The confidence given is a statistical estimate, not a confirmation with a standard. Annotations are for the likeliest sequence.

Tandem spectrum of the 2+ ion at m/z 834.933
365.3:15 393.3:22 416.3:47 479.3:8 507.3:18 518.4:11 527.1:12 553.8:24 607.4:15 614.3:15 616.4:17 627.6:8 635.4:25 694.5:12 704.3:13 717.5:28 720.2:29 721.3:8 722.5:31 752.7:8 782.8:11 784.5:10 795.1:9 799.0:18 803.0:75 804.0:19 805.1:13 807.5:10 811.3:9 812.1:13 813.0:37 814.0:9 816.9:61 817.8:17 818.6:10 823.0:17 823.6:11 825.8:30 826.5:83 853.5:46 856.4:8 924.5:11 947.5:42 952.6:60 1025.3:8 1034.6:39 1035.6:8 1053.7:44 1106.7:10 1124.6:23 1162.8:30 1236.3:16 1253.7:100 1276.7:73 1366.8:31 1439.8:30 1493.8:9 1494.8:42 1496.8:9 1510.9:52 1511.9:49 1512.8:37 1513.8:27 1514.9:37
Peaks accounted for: 416.3 y3+; 616.4 y5+; 717.5 y6+; 947.5 y8+; 1034.6 y9+; 1162.8 y10+; 1276.7 y11+; 393.3 b1+; 507.3 b2+; 635.4 b3+; 722.5 b4+; 853.5 b5+; 952.6 b6+; 1053.7 b7+; 1124.6 b8+; 1253.7 b9+; 627.6 b9++; 1366.8 b10+; 1494.8 b11+; 1106.7 b8-H2O+; 365.3 a1+; 479.3 a2+; 607.4 a3+; 694.5 a4+
Proposed sequence: [+229.1629]-YNQSMVTAELQR
Posterior probability: 99%
Runners-up: -
PTMs: a TMT 6/10/11-plex tag on the N-terminus
Calculated monoisotopic mass: 1667.8504 Da
Explained intensity: 47%
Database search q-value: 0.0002
From protein: Tubulin polyglutamylase TTLL5 (TTLL5, Q6EMB2)
Precursor neutral mass: 1667.851 Da

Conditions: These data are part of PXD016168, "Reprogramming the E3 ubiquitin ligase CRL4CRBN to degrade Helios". The biological material was derived from Homo sapiens. Sample conditions: run type: fraction series; strain: Jurkat; material: cells; health: T-cell acute lymphoblastic leukemia cell line; time: 4 hours; tmt channels: vehicle (DMSO) x3, ALV1 1 µM, ALV2 1 µM; fraction: 18. Proteolytic enzyme: trypsin. The spectra come from Orbitrap Fusion Lumos, and fragmentation was by CID. Expect fragment mass errors of up to 0.5 m/z.